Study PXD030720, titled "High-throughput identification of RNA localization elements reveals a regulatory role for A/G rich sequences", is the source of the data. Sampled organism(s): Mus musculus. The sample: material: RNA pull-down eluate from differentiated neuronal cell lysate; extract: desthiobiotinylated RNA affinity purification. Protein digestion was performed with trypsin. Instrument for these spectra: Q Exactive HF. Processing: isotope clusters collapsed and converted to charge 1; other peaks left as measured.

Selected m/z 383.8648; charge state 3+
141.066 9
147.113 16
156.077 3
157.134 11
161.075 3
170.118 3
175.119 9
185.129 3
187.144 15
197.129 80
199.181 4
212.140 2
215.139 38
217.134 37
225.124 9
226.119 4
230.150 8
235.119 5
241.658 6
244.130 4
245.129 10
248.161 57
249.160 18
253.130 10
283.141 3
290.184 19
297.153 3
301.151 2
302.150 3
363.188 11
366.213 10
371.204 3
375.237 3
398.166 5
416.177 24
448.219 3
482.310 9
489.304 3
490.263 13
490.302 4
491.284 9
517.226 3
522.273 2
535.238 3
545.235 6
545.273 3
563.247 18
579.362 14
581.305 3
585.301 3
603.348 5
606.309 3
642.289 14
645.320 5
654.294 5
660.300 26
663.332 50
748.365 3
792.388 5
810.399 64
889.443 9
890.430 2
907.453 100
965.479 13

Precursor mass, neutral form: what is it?
1148.573 Da; that is (m/z − 1.00728) times 3.

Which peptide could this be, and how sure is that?
ELPFGDKDTK (prob. 99%)

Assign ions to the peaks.
ion	m/z
y1	147.113
y2	248.161
y3	363.188
y4	491.284
y5	606.309
y6	663.332
y7	810.399
y8	907.453
y2-H2O	230.150
y6-H2O	645.320
y7-H2O	792.388
y8-H2O	889.443
y8-NH3	890.430
b2-H2O	225.124
a2	215.139
int(PF-CO)	217.134
int(DK)	244.130
int(PF)	245.129
int(GDK)	301.151
int(PFG)	302.150
int(GDKD)	416.177
int(FGDK)	448.219
int(PFGDK)	545.273
int(PFGDKD)	660.300

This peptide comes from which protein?
Cold shock domain-containing protein E1 (Csde1, Q91W50), residues 296 to 305.

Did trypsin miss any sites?
Missed sites: 1, after K7.